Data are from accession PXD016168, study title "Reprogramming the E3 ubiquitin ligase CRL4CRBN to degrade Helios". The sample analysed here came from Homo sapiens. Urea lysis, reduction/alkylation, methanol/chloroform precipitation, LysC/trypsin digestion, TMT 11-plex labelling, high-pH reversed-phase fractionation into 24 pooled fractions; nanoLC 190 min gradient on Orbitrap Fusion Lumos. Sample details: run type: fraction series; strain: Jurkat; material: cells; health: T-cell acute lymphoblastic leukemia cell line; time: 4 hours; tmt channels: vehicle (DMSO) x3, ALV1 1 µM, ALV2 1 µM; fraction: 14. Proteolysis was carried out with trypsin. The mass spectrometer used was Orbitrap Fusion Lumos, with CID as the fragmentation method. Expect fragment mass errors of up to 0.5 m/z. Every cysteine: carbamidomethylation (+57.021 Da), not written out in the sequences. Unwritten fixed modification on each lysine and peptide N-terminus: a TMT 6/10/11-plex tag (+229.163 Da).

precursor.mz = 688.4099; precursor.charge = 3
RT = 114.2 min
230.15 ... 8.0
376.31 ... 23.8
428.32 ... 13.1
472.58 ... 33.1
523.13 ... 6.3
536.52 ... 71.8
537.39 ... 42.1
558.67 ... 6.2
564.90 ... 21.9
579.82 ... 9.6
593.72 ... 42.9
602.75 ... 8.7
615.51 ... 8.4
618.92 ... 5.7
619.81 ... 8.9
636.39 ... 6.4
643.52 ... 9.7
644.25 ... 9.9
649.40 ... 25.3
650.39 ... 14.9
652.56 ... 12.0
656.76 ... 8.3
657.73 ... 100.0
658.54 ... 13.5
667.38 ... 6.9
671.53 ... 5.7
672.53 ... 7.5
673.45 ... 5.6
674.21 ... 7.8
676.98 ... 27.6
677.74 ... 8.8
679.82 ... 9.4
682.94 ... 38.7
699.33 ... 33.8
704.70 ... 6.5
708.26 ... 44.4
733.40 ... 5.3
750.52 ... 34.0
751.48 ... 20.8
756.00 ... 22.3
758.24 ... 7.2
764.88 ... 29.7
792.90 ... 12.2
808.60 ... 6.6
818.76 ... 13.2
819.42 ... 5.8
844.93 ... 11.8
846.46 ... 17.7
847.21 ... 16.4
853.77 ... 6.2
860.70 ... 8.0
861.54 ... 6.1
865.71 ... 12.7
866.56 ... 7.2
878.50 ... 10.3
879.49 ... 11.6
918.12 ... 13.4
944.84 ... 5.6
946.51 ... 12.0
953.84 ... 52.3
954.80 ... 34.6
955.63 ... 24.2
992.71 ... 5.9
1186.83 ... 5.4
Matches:
1) NKLEELQTLCK | firm, 99%
Monoisotopic mass: 2062.2065 Da
Mass error: +0.7 ppm
Share of listed intensity explained: 41%
Cleavages seen: 7 of 10
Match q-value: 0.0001
Protein: Centrosomal protein of 152 kDa (CEP152, O94986)
Assigned peaks:
- y1, 376.31
- b4++, 472.58
- y2, 536.52
- b6++, 593.72
- y3, 649.40
- b7++, 657.73
- b8++, 708.26
- y4-NH3, 733.40
- y4, 750.52
- y4 13C, 751.48
- b9++, 764.88
- b10++, 844.93
- y10++, 860.70
- y5, 878.50